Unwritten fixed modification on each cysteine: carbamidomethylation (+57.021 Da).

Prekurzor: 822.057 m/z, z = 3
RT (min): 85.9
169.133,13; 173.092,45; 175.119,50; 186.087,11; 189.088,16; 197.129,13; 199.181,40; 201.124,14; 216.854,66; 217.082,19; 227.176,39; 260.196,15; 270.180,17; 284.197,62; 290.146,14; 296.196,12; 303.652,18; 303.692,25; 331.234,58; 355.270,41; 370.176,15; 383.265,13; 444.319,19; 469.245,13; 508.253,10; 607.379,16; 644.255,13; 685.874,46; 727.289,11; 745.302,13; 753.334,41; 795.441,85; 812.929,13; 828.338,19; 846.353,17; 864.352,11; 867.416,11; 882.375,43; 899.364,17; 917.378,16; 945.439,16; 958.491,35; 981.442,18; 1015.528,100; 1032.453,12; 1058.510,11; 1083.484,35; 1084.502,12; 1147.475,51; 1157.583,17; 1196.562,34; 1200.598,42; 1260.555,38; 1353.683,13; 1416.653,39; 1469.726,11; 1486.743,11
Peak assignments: y2 +IK at 260.20; y3 +A at 331.23; y4 +I at 444.32; y5 +Y at 607.38; y7 +GM at 795.44; y8 +Y at 958.49; y9 +G at 1015.53; y11 +GQ at 1200.60; b2 +TA at 173.09; b9 at 864.35; b7-H2O at 644.26; b8-H2O at 745.30; b9-H2O at 846.35; b10-H2O at 917.38
Plausible peptides: {"TATSDEGTTALSEGQGYGMYIAIK": "90%"}
Modified residues: none; Formula: C105H166N26O40S; Monoisotopic mass: 2463.1475 Da; Matched intensity: 32%; Cleavages seen: 10 of 23; Protein: Glucanase (IGS65_001480, A0AAX1K3B2); Protein's organism: Streptococcus mutans; Stretches of unproven order: T1-A2, T3-T9, A10-E13, G14-Q15, G18-M19, I23-K24

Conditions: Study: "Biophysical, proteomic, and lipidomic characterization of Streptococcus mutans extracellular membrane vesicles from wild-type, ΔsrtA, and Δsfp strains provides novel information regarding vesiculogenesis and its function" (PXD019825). The sample material stems from Streptococcus mutans serotype C. Sample conditions: material: cytoplasmic membrane; medium: Terleckyj defined medium; genotype: wild type. enzyme=trypsin. The instrument in this experiment was Q Exactive HF.